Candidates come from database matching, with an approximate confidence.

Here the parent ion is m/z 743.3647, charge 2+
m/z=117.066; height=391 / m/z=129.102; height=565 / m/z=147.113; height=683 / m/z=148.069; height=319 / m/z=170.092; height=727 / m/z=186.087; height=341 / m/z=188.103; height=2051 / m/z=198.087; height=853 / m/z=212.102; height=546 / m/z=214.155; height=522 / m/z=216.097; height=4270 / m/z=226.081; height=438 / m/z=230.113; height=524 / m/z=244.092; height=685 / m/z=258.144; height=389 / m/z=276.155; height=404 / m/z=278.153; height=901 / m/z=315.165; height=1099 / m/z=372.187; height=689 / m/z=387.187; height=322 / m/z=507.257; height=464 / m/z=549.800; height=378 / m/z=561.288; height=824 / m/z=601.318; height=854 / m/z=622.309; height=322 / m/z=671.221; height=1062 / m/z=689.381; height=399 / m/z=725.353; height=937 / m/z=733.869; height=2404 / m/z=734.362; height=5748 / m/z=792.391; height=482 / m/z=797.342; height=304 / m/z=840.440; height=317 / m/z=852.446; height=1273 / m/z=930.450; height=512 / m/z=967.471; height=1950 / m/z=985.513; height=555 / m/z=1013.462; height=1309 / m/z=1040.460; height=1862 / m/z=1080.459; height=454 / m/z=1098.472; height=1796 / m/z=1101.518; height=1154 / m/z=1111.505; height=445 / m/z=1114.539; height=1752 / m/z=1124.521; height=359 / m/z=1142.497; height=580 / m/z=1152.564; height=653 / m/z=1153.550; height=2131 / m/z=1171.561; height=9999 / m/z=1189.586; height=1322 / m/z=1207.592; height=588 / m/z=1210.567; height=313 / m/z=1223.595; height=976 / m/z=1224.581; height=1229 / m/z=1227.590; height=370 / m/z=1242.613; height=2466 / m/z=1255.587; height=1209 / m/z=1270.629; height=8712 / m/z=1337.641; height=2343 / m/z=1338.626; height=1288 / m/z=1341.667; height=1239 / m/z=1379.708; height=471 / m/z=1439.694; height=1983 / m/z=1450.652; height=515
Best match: (cam)-SAVGFDYKGEVEK
Chance of being right: 75%
Precursor neutral mass: 1484.715 Da
Peak annotations: 117.07 -> a1 | 129.10 -> y1-H2O | 147.11 -> y1 | 188.10 -> a2 | 198.09 -> b2-H2O | 216.10 -> b2 | 258.14 -> y2-H2O | 276.16 -> y2 | 315.17 -> b3 | 372.19 -> b4 | 561.29 -> y5 | 689.38 -> y6 | 734.36 -> precursor-H2O^2 | 797.34 -> b7 | 852.45 -> y7 | 967.47 -> y8 | 1111.51 -> b10 | 1114.54 -> y9 | 1153.55 -> y10-H2O | 1171.56 -> y10 | 1210.57 -> b11 | 1270.63 -> y11 | 1341.67 -> y12

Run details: The sample was prepared from Mus musculus. The sample: material: CD4+ effector T cells; extract: Strep-Tactin affinity purification of PD-1 complexes. Proteins were proteolysed with trypsin. Data were collected on Orbitrap Fusion Lumos. Fragment peaks have been charge-reduced to 1+ wherever their charge could be determined.